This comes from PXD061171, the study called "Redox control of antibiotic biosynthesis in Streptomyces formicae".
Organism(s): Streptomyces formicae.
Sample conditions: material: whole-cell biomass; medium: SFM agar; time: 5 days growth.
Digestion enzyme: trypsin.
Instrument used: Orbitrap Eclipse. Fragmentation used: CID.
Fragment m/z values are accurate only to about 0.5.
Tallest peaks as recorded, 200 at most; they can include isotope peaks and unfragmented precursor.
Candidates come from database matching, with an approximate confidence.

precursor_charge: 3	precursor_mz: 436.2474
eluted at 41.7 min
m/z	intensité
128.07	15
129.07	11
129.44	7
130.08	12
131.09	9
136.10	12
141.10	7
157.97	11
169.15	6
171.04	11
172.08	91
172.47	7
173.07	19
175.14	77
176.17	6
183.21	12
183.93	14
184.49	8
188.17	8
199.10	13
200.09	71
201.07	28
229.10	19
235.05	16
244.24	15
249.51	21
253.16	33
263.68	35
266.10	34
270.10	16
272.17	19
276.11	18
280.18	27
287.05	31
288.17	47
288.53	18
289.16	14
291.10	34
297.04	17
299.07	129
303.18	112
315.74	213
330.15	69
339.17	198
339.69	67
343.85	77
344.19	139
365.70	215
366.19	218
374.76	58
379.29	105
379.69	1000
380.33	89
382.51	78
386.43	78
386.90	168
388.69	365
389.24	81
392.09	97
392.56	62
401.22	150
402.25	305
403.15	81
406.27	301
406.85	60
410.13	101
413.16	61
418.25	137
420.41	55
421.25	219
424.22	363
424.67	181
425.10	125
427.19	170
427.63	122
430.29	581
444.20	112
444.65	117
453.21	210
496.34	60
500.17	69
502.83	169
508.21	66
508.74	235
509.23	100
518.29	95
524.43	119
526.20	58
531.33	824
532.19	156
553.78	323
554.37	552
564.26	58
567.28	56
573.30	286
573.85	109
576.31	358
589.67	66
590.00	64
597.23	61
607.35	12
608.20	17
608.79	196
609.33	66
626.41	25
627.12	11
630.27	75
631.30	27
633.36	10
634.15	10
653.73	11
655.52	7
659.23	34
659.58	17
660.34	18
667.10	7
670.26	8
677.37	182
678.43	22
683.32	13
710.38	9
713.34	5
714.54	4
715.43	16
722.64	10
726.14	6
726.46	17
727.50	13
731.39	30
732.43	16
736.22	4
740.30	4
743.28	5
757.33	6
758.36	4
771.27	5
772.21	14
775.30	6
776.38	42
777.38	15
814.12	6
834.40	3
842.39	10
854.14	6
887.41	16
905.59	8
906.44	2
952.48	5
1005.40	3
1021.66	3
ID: (+304.21)-AAETVEVQR
Confidence in the match: almost certain, 99%
Close rivals: n/a
Mods: a TMTpro tag on the N-terminus | Chemical formula: C49[13C]7H96N14[15N]2O19 | Calculated mass: 1305.7213 Da | Intensity explained: 42% | Bonds covered: 6 of 8 | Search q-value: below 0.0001 | From protein: DUF2344 domain-containing protein (KY5_2716c, A0A291Q8I3) | Protein positions: 134-142
Fragment matches: b5-H2O++ (379.69); y4 (531.33); precursor-H2O+++ (430.29); b5++ (388.69); b3 (576.31); y3 (402.25); y6++ (366.19); y5++ (315.74); b6++ (453.21); b4++ (339.17); b4 (677.37); b7++ (502.83); y4 isotope (532.19); y2 (303.18); b6-H2O++ (444.20); y3 isotope (403.15); y1 (175.14); y5 (630.27); b5 (776.38); y4++ (266.10); y6 (731.39); y5 isotope (631.30); b4 isotope (678.43); y6 isotope (732.43); b5 isotope (777.38)